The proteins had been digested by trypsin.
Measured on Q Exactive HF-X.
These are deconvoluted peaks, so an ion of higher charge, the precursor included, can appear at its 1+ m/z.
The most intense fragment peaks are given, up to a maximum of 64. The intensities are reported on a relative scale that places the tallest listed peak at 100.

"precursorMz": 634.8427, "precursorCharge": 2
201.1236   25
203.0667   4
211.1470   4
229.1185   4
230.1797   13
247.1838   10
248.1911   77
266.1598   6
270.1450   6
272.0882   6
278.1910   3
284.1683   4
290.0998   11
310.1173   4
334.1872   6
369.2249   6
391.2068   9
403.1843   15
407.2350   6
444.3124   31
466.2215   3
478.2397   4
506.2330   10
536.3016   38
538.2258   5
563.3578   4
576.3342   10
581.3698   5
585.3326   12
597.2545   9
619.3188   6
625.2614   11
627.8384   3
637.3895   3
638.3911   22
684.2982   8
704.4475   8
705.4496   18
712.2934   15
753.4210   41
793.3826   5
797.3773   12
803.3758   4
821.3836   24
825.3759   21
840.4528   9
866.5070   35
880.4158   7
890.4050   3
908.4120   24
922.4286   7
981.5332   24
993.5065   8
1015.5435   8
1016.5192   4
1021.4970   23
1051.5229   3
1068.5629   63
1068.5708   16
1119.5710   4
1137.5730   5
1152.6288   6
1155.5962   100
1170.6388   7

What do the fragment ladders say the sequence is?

The 2+ precursor ion, m/z 634.8427, has neutral mass 1267.671 Da.

We read the y series from the C-terminus, starting from water plus a proton (19.018):
y ion 248.1911: +229.1733 = an unresolved gap
y ion 444.3124: +196.1213 = a gap, perhaps P + V
y ion 581.3698: +137.0574 = H
y ion 638.3911: +57.0213 = G
y ion 753.4210: +115.0299 = D
y ion 866.5070: +113.0860 = L/I
y ion 981.5332: +115.0262 = D
y ion 1068.5629: +87.0297 = S
y ion 1155.5962: +87.0333 = S
Taking the last y ion from MH+ leaves 113.08 = L/I

b ions: N-terminus first, starting mass one proton (1.007):
b2 201.1236: +200.1163 = a gap, perhaps L/I + S, or T + V
b4 403.1843: +202.0607 = a gap, perhaps A + M, or C + V, or D + S
b ion 825.3759: +422.1916 = an unresolved gap
b ion 922.4286: +97.0527 = P
b ion 1021.4970: +99.0684 = V
Last b ion to MH+ minus water: 229.17 = an unresolved gap

What the steps support is LSSDLDGHPV<gap 229.1733>; they leave the rest open. L is written for L/I.

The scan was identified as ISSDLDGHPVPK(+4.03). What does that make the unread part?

229.1733 Da is PK(+4.03), whose residues add up to 229.173.
Peptide mass: 1267.671 Da (calculated).

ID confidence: 99%
Explained peaks:
1155.60: y11
248.19: y2
1068.56: y10
753.42: y7
866.51: y8
444.31: y4
201.12: b2
981.53: y9
1021.50: b10
638.39: y6
825.38: b8
403.18: b4
230.18: y2-H2O
797.38: a8
290.10: SSD internal
391.21: GHPV internal
993.51: a10
922.43: b9
272.09: SSD-H2O internal
334.19: HPV internal
270.15: b3-H2O
581.37: y5
203.07: SD internal
229.12: DL internal
310.12: DGH internal